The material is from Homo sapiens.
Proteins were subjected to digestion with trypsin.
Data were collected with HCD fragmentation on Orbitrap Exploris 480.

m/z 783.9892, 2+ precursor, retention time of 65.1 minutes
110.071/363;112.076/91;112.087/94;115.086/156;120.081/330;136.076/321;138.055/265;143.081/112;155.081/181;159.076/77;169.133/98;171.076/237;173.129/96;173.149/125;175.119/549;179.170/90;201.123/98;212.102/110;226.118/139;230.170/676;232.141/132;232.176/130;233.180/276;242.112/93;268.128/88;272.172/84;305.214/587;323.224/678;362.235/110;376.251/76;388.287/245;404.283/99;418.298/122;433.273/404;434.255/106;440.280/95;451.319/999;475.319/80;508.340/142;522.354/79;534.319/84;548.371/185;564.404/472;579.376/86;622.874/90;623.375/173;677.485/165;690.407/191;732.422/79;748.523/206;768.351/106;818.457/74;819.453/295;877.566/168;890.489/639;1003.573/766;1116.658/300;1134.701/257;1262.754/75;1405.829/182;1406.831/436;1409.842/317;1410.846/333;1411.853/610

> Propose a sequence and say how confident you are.
  (tmtpro)-QTREALIK(tmtpro) (90%)

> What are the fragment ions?
  451.319 y1
  1003.573 b6
  890.489 b5
  305.214 intact tag
  564.404 y2
  433.273 b1
  1116.658 b7
  819.453 b4
  1134.701 y7
  748.523 y4
  877.566 y5
  677.485 y3
  508.340 y6-H2O^2+
  112.087 imm R-NH3
  534.319 b2

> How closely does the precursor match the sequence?
Referenced to the computed m/z of 783.9948, the error is -7.1 ppm.

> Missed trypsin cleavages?
Missed cleavage count: 1; located after R3.

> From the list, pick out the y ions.
y1, y2, y3, y4, y5 and y7.

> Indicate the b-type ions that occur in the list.
b1, b2, b4, b5, b6 and b7.